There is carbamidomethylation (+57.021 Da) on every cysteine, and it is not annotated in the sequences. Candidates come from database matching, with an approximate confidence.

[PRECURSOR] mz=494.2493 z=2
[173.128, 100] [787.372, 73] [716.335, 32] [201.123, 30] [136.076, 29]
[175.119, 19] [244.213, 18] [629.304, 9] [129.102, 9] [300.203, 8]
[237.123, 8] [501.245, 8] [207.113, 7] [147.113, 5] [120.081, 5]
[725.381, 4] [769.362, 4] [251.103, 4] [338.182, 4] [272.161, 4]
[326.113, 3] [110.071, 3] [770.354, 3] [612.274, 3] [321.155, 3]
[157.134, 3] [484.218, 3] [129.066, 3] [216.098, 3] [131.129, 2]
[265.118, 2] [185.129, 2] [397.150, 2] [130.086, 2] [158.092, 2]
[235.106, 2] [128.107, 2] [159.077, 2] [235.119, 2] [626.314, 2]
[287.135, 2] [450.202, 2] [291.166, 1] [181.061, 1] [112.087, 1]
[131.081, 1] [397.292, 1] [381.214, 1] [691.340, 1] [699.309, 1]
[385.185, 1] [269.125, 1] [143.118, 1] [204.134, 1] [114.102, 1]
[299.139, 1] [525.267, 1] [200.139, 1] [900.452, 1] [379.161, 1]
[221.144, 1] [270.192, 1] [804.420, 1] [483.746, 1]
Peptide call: SLASQYYR
Confidence: confident, 99%
Mods: none
Theoretical neutral mass: 986.4821 Da
Error: +1.9 ppm
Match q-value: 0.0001
Protein's organism: Entamoeba histolytica
Neutral mass: 986.484 Da
Assigned peaks:
mz,ion
112.087,immonium R-NH3
131.081,internal AS-CO
136.076,immonium Y
157.134,internal LA-CO
158.092,y1-NH3
159.077,internal AS
173.128,a2
175.119,y1
185.129,internal LA
201.123,b2
216.098,internal SQ
269.125,internal ASQ-H2O
272.161,b3
287.135,internal ASQ
321.155,y2-NH3
338.182,y2
379.161,internal SQY
385.185,y6-H2O^2+
484.218,y3-NH3
501.245,y3
612.274,y4-NH3
629.304,y4
699.309,y5-NH3
716.335,y5
769.362,y6-H2O
787.372,y6
900.452,y7

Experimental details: The analysed material came from Entamoeba histolytica HM-1:IMSS. Conditions of this sample: strain: HM-1:IMSS; material: trophozoites; genotype: HA-EhRacM overexpression; treatment: DSP crosslinking; medium: BIS medium; extract: anti-HA co-immunoprecipitation eluate. Protein cleavage by trypsin. The instrument used was Orbitrap Fusion Lumos.